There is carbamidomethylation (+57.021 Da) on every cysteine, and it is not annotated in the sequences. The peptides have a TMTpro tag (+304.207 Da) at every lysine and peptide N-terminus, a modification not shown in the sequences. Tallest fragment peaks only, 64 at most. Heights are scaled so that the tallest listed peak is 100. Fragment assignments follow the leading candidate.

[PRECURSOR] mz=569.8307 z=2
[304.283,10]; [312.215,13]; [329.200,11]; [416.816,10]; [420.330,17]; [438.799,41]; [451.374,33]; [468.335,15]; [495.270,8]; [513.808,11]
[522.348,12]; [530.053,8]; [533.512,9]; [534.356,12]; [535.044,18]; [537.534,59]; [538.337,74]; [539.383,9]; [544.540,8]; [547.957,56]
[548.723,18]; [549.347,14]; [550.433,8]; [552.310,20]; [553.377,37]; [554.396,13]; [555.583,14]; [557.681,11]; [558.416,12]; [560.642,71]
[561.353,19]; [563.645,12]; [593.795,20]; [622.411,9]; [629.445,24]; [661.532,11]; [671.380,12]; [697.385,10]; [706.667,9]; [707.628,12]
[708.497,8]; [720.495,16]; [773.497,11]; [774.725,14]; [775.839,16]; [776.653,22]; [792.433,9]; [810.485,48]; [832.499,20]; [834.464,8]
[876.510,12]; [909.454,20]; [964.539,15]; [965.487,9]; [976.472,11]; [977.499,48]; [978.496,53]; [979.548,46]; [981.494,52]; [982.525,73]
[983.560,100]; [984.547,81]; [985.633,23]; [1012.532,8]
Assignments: y3 329.200 | y6 671.380 | b3 697.385 | b4 810.485 | b6 964.539 | b4-H2O 792.433
Hits:
* YQTLPGR - 90%
PTMs: only the fixed ones; Formula: C45[13C]7H84N12[15N]2O14; Explained intensity: 7%; Backbone bonds with an ion: 4 of 6; From protein: Pleckstrin homology domain-containing family A member 7 (PLEKHA7, Q6IQ23); Location: 1011-1017; Taxon: Homo sapiens; Residues the ladder does not order: Q2-T3, P5-G6

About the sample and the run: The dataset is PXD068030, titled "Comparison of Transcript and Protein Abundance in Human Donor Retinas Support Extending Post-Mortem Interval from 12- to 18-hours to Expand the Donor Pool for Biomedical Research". The sample material stems from Homo sapiens. Sample details: material: retina (macular punch inferior to fovea); mixed in multiplex: post-mortem interval 12 h and 18 h, 7 donors; fraction: high pH fraction 22% acetonitrile. The protease used was trypsin. The spectra come from Orbitrap Eclipse, and fragmentation was by CID.